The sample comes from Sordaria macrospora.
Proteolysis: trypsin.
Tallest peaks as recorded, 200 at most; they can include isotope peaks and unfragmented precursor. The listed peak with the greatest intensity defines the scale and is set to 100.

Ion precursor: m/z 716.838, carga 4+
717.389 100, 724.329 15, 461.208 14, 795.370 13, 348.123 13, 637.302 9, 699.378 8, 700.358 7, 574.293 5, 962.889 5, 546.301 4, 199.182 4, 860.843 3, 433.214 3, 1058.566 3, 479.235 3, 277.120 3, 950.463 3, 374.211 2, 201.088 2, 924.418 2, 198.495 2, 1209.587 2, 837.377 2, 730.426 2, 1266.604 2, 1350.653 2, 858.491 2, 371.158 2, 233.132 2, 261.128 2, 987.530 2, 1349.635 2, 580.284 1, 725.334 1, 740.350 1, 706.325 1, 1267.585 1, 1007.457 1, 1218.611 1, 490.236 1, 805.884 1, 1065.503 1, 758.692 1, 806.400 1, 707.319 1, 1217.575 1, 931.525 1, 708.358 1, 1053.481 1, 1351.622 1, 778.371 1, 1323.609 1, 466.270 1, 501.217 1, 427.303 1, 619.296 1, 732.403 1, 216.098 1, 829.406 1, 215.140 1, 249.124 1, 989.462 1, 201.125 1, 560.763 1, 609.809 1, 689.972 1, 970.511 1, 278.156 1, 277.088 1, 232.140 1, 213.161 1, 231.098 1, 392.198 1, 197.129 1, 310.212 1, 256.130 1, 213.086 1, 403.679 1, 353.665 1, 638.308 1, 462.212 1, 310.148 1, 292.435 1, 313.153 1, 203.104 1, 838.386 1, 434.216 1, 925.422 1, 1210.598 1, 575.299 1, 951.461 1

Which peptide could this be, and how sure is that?
AEM(ox)IIPASDISEHISTAGTEASGTSNMK (0.99)

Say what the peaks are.
278.16  y2
392.20  y3
479.24  y4
580.28  y5
637.30  y6
724.33  y7
795.37  y8
924.42  y9
201.09  b2
348.12  b3
461.21  b4
574.29  b5
829.41  b8
805.88  b15^2
261.13  y2-NH3
619.30  y6-H2O
310.15  y6-H2O^2
706.33  y7-H2O
707.32  y7-NH3
353.67  y7-H2O^2
1007.46  y10-H2O
1323.61  y14-H2O
1053.48  y21-NH3^2
433.21  a4
546.30  a5
201.13  int. IS
203.10  int. TE-CO
213.09  int. TE-H2O
216.10  int. ASG
231.10  int. TE
256.13  int. PAS
277.09  int. EM(ox)
371.16  int. PASD
374.21  int. M(ox)II
434.22  a4 13C
462.21  b4 13C
575.30  b5 13C
638.31  y6 13C
725.33  y7 13C
925.42  y9 13C

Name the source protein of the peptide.
Alpha-1,4 glucan phosphorylase (SMACR_09126, A0A8S8ZGG3), residues 708 to 735.

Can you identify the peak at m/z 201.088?
The annotation at m/z 201.088 is b2, which stands for the first 2 residues (AE), charge 1+.

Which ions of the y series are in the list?
y2, y3, y4, y5, y6, y7, y8 and y9.